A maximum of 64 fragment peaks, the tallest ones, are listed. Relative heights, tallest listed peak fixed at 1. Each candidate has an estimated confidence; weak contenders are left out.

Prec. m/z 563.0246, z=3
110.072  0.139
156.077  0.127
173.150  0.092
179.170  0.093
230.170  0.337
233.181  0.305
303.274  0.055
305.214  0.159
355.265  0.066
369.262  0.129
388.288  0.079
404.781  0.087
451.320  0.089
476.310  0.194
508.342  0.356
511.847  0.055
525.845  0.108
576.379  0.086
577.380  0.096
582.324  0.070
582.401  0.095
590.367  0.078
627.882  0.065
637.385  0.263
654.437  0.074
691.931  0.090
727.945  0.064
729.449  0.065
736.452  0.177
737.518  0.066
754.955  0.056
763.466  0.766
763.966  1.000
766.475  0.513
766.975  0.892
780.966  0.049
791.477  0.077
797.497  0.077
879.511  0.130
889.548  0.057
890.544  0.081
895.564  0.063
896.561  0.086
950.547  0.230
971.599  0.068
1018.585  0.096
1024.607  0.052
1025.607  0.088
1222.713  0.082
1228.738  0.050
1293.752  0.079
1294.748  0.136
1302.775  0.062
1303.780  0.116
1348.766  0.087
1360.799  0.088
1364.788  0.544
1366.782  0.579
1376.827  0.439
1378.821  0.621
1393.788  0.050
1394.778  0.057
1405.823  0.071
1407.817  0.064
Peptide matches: {"[+304.2071]-K[+304.2071]AE[+14.0157]VEGK[+304.2071]": 0.90}
Modifications: a TMTpro tag on the N-terminus, a TMTpro tag on K1, methylation on E3 and a TMTpro tag on K7
Monoisotopic mass: 1686.0498 Da
Share of listed intensity explained: 18%
Taxon: Homo sapiens
Precursor neutral mass: 1686.052 Da
Ions assigned:
whole tag	305.214
b1^2	369.262
b2^2	404.781
y1	451.320
b3^2	476.310
y2	508.342
b4^2	525.845
b5^2	590.367
y3	637.385
y4	736.452
b1	737.518
y5	879.511
y6	950.547

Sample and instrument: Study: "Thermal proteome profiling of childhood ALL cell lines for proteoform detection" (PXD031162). organism=Homo sapiens. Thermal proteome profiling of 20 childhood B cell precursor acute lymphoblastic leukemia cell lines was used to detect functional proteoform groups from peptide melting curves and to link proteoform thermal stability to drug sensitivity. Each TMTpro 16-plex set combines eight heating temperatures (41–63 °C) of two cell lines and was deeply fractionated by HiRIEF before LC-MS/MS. The sample: material: cells; health: childhood B cell precursor acute lymphoblastic leukemia; extract: soluble protein after heat treatment; fraction: 55. Protease for the digest: trypsin. The peptide ions were fragmented by HCD; the mass spectrometer was Q Exactive HF.